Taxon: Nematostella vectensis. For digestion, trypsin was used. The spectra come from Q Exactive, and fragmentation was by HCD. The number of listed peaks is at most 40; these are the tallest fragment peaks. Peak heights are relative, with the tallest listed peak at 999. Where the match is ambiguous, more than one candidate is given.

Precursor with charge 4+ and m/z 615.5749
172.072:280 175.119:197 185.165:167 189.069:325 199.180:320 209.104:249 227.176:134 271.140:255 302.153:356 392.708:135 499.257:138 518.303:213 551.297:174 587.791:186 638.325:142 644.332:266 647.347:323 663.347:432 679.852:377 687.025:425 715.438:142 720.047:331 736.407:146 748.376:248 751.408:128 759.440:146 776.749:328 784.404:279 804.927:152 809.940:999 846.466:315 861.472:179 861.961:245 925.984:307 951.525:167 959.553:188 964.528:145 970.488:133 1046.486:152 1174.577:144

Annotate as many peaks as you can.
* 518.30 = y4
* 647.35 = y5 +E
* 784.40 = y6 +H
* 392.71 = y6(2+)
* 970.49 = y7 +W
* 1174.58 = y9 +GF
* 587.79 = y9(2+)
* 644.33 = y10(2+) +L
* 679.85 = y11(2+) +A
* 748.38 = y12(2+) +H
* 499.26 = y12(3+)
* 804.93 = y13(2+) +L
* 861.47 = y14(2+) +I
* 925.98 = y15(2+) +E
* 663.35 = y16(3+) +H
* 687.03 = y17(3+) +A
* 720.05 = y18(3+) +V
* 776.75 = y20(3+) +GI
* 189.07 = b2 +MG
* 302.15 = b3 +I
* 964.53 = b9
* 551.30 = b10(2+) +H
* 199.18 = internal-IL-CO
* 209.10 = internal-AH
* 227.18 = internal-IL

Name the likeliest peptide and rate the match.
1. MGIVAHEILHALGFWHEQSRK (confidence 99%)